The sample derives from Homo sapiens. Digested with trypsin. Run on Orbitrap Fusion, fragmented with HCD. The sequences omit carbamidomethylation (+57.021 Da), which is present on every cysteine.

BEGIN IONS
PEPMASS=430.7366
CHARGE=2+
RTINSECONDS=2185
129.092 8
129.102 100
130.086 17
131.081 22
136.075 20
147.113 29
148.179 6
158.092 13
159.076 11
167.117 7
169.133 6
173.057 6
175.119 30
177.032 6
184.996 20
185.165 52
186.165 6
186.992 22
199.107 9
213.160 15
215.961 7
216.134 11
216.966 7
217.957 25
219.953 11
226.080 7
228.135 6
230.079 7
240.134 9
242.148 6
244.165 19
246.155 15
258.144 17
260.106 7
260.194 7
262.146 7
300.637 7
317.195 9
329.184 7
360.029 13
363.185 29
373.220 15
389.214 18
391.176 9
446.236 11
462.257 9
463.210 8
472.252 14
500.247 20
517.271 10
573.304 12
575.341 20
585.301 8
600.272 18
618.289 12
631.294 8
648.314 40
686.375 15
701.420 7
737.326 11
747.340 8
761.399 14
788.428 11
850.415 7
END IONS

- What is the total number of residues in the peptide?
  Peptide length = 7 residues.

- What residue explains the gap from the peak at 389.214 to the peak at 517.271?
  The distance between the peaks is 128.057, which fits the residue mass of glutamine (Q), 128.059.

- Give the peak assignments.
  147.113 → y1 +K
389.214 → y3 +NQ
517.271 → y4 +Q
648.314 → y5 +M
761.399 → y6 +L
213.160 → b2 +VL
129.102 → y1-H2O
130.086 → y1-NH3
258.144 → y2-NH3
500.247 → y4-NH3
185.165 → a2

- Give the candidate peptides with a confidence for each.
  1) VLMQNQK - high

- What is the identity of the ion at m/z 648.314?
  m/z 648.314 is labelled y5, which refers to the last 5 residues (MQNQK), charge 1+.

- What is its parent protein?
  Proliferation marker protein Ki-67 (MKI67, P46013), residues 3181 to 3187.

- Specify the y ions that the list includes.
  y1, y3, y4, y5 and y6.